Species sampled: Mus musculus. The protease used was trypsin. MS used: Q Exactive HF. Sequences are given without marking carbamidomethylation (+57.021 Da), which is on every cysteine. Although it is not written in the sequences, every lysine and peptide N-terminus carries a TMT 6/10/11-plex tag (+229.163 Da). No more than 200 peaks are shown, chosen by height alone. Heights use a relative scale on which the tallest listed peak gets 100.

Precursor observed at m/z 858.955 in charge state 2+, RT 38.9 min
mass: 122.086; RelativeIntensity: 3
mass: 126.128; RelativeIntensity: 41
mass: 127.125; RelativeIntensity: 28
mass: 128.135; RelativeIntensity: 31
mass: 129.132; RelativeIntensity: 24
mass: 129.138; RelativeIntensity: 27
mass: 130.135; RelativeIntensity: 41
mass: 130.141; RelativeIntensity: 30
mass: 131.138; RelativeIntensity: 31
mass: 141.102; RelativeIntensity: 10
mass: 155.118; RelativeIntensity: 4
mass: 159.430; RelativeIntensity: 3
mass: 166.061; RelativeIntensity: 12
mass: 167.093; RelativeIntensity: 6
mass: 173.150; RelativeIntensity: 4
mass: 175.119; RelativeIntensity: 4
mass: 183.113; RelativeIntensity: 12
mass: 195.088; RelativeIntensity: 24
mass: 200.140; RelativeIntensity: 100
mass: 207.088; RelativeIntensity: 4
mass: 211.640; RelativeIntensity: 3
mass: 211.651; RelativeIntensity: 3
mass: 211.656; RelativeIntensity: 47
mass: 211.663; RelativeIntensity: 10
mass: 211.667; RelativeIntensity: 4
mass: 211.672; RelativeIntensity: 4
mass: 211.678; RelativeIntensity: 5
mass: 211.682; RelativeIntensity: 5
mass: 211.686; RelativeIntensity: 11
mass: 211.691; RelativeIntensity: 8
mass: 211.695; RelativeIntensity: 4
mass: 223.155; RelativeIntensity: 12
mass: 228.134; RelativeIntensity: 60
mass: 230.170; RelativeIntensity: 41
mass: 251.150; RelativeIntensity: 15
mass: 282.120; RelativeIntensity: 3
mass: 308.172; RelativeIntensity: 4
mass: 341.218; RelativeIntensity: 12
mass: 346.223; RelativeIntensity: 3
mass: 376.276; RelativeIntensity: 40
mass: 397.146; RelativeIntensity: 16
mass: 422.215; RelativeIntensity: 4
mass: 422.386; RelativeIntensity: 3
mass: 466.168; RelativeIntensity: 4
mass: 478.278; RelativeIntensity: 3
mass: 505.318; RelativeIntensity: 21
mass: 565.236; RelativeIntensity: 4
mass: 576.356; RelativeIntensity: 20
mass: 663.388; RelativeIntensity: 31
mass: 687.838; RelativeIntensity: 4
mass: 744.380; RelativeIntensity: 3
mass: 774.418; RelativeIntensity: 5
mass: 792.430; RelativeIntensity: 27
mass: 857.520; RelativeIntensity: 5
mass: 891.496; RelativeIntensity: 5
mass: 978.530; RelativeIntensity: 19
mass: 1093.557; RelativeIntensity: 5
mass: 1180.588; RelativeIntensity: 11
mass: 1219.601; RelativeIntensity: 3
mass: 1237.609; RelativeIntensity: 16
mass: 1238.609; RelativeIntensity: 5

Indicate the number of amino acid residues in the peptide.
It contains 12 residues.

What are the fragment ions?
* 376.276 = y1
* 505.318 = y2
* 576.356 = y3
* 663.388 = y4
* 792.430 = y5
* 891.496 = y6
* 978.530 = y7
* 1093.557 = y8
* 1180.588 = y9
* 1237.609 = y10
* 687.838 = y11(2+)
* 774.418 = y5-H2O
* 1219.601 = y10-H2O
* 282.120 = int. HGS
* 397.146 = int. HGSD
* 230.170 = intact tag
* 126.128 = tag reporter
* 127.125 = tag reporter
* 128.135 = tag reporter
* 129.132 = tag reporter
* 129.138 = tag reporter
* 130.135 = tag reporter
* 130.141 = tag reporter
* 131.138 = tag reporter
* 1238.609 = y10+i

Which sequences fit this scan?
IHGSDSVESAEK, 90%